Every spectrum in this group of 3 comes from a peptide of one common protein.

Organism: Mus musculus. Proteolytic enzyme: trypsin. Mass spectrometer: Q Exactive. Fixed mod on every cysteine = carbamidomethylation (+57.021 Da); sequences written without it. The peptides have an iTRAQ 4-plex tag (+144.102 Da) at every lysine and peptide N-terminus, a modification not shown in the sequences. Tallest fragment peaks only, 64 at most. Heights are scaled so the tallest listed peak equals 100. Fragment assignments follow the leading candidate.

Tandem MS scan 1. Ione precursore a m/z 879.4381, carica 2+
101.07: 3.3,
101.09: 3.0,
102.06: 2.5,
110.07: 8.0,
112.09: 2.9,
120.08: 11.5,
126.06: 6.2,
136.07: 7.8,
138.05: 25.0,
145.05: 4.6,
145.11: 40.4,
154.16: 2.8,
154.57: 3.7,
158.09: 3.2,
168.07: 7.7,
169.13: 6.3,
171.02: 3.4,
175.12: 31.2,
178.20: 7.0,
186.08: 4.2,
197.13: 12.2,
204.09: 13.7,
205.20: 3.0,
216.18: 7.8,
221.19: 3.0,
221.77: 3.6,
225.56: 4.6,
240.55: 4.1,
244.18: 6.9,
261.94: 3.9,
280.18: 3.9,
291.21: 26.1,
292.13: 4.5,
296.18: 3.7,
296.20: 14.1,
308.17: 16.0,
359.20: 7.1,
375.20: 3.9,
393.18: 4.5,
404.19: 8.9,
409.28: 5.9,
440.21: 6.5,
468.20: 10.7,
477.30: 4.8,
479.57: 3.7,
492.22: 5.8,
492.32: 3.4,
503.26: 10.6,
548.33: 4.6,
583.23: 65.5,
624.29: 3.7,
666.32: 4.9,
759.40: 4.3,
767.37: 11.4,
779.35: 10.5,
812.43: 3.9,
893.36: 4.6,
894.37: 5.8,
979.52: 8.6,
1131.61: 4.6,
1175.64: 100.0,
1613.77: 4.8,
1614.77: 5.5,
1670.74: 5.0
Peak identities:
y1 175.12
y3 375.20
y4 503.26
y5 666.32
y6 767.37
y8 979.52
y10 1175.64
b1 308.17
b2 468.20
b3 583.23
b5 779.35
y1-NH3 158.09
a1 280.18
a2 440.21
int. PV-CO 169.13
int. PV 197.13
int. YQ 292.13
int. PVV 296.20
int. TYQ 393.18
int. PVVL 409.28
imm Q 101.07
imm E 102.06
imm R-NH3 112.09
imm Y 136.07
whole tag 145.11
Top candidate: YCDPVVLTYQAER
Probability correct: 0.99

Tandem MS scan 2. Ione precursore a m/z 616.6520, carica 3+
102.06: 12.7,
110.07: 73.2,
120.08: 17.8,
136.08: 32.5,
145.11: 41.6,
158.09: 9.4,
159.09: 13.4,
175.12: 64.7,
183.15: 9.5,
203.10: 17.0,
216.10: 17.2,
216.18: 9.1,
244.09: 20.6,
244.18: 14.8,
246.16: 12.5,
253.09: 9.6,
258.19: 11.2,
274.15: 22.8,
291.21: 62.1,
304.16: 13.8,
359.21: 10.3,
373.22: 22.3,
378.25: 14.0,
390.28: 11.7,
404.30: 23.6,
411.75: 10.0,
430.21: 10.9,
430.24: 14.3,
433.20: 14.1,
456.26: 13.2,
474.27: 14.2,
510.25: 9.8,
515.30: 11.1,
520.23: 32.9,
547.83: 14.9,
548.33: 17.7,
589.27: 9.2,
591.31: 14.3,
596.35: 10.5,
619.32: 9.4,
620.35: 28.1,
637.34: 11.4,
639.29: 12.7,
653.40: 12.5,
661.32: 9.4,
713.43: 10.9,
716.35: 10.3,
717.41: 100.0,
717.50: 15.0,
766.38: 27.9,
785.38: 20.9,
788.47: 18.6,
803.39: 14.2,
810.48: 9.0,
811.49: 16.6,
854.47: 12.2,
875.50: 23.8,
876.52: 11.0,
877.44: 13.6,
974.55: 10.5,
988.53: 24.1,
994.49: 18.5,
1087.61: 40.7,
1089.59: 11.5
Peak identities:
y1 175.12
y5 620.35
y6 717.41
y6^2 359.21
y7 854.47
b1 274.15
b2 373.22
b3 474.27
b4 637.34
b5 766.38
b7 994.49
y1-NH3 158.09
b3-H2O 456.26
b4-H2O 619.32
a1 246.16
int. PGFQ 430.21
imm E 102.06
imm H 110.07
imm F 120.08
imm Y 136.08
whole tag 145.11
Top candidate: EVTYELDHPGFQIR
Probability correct: 0.99

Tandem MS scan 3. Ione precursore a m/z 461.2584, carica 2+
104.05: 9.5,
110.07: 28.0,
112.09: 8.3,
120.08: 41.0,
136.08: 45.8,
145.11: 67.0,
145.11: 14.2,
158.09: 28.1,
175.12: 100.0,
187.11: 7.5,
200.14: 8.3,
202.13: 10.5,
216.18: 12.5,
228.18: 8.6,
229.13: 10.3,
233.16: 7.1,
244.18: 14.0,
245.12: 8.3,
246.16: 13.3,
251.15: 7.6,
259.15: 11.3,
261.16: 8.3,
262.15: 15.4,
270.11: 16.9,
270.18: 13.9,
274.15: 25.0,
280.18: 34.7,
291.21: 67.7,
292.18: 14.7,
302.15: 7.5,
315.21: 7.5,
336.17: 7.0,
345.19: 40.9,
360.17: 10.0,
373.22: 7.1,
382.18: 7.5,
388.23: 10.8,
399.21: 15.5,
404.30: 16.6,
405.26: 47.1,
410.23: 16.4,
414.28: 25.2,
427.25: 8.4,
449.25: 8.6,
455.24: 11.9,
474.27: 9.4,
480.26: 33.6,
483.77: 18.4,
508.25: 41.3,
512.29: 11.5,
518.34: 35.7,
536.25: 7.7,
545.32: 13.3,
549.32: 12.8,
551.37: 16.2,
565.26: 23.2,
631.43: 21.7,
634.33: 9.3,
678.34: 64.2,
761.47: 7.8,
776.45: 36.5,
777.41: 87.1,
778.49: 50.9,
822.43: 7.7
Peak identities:
y1 175.12
y2 246.16
y5 565.26
y6 678.34
b1 244.18
b3 414.28
b4 545.32
y1-NH3 158.09
y2-NH3 229.13
y3-NH3 360.17
a1 216.18
int. LGM 302.15
imm M 104.05
imm R-NH3 112.09
whole tag 145.11
Top candidate: VLGMMAR
Probability correct: 0.99

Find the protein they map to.
CCR4-NOT transcription complex subunit 1 (Cnot1, Q6ZQ08).